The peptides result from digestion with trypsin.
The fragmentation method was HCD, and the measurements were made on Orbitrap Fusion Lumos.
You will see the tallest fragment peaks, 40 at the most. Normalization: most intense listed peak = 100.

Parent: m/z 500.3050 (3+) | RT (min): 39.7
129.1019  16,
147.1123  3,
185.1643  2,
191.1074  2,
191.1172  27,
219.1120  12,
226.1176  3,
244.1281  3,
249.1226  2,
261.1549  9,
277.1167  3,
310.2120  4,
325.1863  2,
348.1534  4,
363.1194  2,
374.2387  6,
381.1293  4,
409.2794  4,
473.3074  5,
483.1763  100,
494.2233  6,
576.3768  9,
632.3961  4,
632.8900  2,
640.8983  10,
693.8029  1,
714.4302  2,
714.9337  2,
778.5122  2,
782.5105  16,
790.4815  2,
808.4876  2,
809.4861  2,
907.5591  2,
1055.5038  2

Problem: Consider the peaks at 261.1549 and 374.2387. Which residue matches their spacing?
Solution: Between the peaks lies a gap of 113.0838, matching leucine or isoleucine (L/I), for which the residue mass is 113.0841.

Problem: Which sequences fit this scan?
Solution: AFEAGLKPIVVINK [99%]

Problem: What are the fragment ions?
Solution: 191.12 -> a2 | 129.10 -> y1-H2O | 782.51 -> y7 | 219.11 -> b2 | 640.90 -> y12 2+ | 261.15 -> y2 | 576.38 -> y11 2+ | 374.24 -> y3 | 473.31 -> y4 | 409.28 -> int(PIVV) | 348.15 -> b3 | 310.21 -> int(PIV) | 147.11 -> y1 | 277.12 -> int(FE) | 244.13 -> y2-NH3 | 714.93 -> y13 2+ 13C | 714.43 -> y13 2+ | 249.12 -> int(FE-CO)

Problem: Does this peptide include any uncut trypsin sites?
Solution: There are none.

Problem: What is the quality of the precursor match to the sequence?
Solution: The m/z should be 500.3046 in theory, so the error is +0.8 ppm.

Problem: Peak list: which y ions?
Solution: y1, y2, y3, y4, y7, y11, y12 and y13.

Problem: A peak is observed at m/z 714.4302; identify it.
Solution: m/z 714.4302 corresponds to y13 2+, i.e. the last 13 residues (FEAGLKPIVVINK), charge 2+.